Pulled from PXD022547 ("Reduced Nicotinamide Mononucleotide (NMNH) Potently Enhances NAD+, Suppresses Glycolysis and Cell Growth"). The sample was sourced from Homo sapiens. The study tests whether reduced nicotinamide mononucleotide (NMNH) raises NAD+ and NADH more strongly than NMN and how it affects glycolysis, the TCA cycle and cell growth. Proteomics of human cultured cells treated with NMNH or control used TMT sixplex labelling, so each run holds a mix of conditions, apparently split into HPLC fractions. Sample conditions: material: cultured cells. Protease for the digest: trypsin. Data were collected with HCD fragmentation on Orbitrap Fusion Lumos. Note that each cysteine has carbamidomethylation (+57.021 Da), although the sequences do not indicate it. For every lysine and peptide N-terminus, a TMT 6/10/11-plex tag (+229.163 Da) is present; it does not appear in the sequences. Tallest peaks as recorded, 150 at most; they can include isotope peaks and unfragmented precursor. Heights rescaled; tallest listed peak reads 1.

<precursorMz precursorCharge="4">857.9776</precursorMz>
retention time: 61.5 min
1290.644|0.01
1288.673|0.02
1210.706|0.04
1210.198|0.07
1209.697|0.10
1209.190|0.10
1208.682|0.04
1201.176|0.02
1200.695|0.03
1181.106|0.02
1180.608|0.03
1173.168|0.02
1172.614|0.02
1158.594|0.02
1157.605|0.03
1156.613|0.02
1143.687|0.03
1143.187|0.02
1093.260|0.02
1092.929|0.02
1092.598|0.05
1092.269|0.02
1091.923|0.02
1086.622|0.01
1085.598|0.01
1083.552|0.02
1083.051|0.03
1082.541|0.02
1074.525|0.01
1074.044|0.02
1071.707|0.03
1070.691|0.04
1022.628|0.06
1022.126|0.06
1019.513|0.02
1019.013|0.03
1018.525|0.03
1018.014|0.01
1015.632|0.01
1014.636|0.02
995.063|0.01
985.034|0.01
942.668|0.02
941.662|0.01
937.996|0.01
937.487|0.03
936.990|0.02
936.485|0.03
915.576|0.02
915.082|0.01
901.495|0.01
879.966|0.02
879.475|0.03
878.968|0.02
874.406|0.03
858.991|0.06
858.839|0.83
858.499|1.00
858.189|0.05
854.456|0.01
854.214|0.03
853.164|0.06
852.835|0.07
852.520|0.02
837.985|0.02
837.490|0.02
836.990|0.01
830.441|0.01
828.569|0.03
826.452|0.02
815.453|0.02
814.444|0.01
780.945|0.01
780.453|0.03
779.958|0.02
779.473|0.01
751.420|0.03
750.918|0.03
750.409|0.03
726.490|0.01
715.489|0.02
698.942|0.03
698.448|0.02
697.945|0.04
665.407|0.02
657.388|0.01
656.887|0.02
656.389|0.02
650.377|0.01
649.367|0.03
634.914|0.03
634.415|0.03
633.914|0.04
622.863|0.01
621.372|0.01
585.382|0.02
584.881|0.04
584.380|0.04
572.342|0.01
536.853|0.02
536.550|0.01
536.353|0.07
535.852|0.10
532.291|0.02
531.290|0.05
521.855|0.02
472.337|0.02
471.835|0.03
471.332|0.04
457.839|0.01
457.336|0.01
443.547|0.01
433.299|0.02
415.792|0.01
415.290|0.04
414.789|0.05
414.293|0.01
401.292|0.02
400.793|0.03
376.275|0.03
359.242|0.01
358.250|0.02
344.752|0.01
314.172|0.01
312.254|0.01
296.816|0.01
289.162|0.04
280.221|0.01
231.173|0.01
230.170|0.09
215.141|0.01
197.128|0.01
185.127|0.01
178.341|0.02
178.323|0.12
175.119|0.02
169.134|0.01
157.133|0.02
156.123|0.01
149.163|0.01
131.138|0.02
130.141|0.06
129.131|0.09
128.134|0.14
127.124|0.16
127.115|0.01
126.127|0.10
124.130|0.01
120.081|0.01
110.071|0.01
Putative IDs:
1) KQLIEPVQYDEQGMAFSKSEGK 0.99
Mods: only the fixed ones; Molecular formula: C142[13C]16H254N32[15N]4O45S; Calculated monoisotopic mass: 3427.8833 Da; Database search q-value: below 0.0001; Organism: Homo sapiens; Observed mass: 3427.881 Da
Ions assigned:
120.081,imm. F
126.127,reporter
127.124,reporter
128.134,reporter
129.131,reporter
130.141,reporter
131.138,reporter
230.170,intact tag
231.173,intact tag isotope
358.250,b2++
376.275,y1
414.789,b3++
415.290,y2-H2O
433.299,y2
471.332,b4++
471.835,b4++ isotope
472.337,b4++ 2nd isotope
535.852,b5++
536.353,b5++ isotope
536.853,b5++ 2nd isotope
584.380,b6++
584.881,b6++ isotope
585.382,b6++ 2nd isotope
633.914,b7++
634.415,b7++ isotope
634.914,b7++ 2nd isotope
649.367,y4
656.389,y8++
656.887,y8++ isotope
657.388,y8++ 2nd isotope
697.945,b8++
698.448,b8++ isotope
715.489,b2
750.409,y10++
779.473,b9++
814.444,y11++
828.569,b3
836.990,b10++
878.968,y12++
879.475,y12++ isotope
901.495,b11++
936.485,y13++
936.990,y13++ isotope
937.487,y13++ 2nd isotope
937.996,y13++ 3rd isotope
941.662,b4
985.034,b13-H2O++
1018.014,y14++
1018.525,y14++ isotope
1070.691,b5